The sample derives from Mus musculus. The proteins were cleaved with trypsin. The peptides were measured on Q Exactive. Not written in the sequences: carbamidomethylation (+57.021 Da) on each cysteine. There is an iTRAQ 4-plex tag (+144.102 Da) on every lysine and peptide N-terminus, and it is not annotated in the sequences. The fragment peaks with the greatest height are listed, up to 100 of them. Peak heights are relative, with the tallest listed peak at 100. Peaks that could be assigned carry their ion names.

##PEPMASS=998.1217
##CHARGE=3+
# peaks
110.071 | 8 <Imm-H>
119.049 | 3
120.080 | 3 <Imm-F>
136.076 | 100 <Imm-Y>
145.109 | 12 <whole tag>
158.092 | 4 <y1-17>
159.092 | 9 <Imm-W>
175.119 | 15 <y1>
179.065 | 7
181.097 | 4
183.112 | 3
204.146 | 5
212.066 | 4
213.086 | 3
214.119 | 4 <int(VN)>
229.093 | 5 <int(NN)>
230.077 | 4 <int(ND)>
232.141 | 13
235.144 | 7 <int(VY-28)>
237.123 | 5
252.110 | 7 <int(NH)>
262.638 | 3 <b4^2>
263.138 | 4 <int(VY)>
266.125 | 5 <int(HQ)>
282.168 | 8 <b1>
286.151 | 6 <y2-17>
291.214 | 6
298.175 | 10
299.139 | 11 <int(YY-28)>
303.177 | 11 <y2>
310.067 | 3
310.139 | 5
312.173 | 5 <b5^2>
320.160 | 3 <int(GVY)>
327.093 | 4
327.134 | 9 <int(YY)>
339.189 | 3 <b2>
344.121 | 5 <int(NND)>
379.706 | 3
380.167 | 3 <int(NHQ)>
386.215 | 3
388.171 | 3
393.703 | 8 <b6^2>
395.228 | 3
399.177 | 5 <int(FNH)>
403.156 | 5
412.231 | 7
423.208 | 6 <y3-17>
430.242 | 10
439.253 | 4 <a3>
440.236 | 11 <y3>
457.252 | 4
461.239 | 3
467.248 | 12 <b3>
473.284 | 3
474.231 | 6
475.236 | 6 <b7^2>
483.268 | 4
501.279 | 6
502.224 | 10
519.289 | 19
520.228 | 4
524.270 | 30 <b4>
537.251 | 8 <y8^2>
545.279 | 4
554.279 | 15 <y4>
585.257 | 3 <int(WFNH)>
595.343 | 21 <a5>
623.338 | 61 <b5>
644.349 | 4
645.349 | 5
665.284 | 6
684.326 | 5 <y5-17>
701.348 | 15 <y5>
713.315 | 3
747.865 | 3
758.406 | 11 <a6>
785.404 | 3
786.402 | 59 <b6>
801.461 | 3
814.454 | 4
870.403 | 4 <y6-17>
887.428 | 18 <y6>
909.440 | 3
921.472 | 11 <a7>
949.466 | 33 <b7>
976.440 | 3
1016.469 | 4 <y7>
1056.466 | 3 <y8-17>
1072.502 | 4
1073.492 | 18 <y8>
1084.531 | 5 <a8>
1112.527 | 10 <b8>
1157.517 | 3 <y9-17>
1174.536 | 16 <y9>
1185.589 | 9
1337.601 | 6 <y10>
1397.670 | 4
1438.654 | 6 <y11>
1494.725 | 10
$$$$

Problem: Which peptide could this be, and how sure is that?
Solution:
1) HGQGVYYYVNNDTYTGEWFNHQR, probability 99%